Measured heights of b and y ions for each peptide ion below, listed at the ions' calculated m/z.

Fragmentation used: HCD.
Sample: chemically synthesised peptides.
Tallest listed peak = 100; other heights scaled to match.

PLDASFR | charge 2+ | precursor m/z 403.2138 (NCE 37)
    175.119 Th / 27 y1
    211.144 Th / 7 b2
    322.187 Th / 5 y2
    326.171 Th / 7 b3
    409.219 Th / 7 y3
    480.257 Th / 82 y4
    595.283 Th / 100 y5
    708.367 Th / 82 y6

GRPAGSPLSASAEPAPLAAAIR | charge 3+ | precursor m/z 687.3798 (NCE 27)
    175.119 Th / 2 y1
    312.167 Th / 1 b7++
    356.229 Th / 23 y7++
    368.709 Th / 2 b8++
    391.748 Th / 2 y8++
    412.225 Th / 6 b9++
    430.277 Th / 2 y4
    439.241 Th / 3 b5
    440.274 Th / 18 y9++
    447.743 Th / 7 b10++
    491.259 Th / 9 b11++
    501.314 Th / 5 y5
    526.273 Th / 4 b6
    526.778 Th / 8 b12++
    591.299 Th / 13 b13++
    614.398 Th / 2 y6
    675.344 Th / 3 b15++
    711.451 Th / 24 y7
    736.410 Th / 8 b8
    782.488 Th / 5 y8
    823.442 Th / 5 b9
    879.541 Th / 100 y9
    894.479 Th / 9 b10
    981.511 Th / 6 b11
    1008.584 Th / 14 y10
    1052.548 Th / 8 b12
    1079.621 Th / 5 y11
    1166.653 Th / 3 y12
    1181.591 Th / 22 b13
    1349.681 Th / 4 b15

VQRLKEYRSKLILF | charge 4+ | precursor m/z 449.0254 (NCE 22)
    166.086 Th / 65 y1
    279.170 Th / 6 y2
    505.644 Th / 35 b12+++
    543.338 Th / 100 b13+++
    565.342 Th / 12 y13+++

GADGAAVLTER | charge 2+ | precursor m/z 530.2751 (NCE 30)
    129.066 Th / 24 b2
    244.093 Th / 35 b3
    301.114 Th / 12 b4
    344.703 Th / 2 y6++
    372.151 Th / 20 b5
    405.209 Th / 21 y3
    443.188 Th / 15 b6
    518.293 Th / 68 y4
    542.257 Th / 4 b7
    617.362 Th / 66 y5
    688.399 Th / 100 y6
    759.436 Th / 21 y7
    816.457 Th / 31 y8
    931.484 Th / 24 y9

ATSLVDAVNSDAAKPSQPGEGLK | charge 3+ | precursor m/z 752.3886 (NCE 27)
    147.113 Th / 1 y1
    173.092 Th / 11 b2
    260.124 Th / 6 b3
    317.218 Th / 3 y3
    373.208 Th / 11 b4
    456.743 Th / 1 y9++
    472.277 Th / 7 b5
    520.790 Th / 1 y10++
    587.304 Th / 2 b6
    591.828 Th / 2 y12++
    600.335 Th / 9 y6
    649.341 Th / 1 y13++
    658.341 Th / 2 b7
    692.857 Th / 3 y14++
    749.878 Th / 21 y15++
    799.413 Th / 20 y16++
    834.931 Th / 26 y17++
    892.445 Th / 100 y18++
    912.479 Th / 21 y9
    941.979 Th / 71 y19++
    998.521 Th / 13 y20++
    1040.573 Th / 3 y10
    1042.037 Th / 29 y21++
    1111.611 Th / 2 y11
    1182.648 Th / 2 y12
    1498.750 Th / 1 y15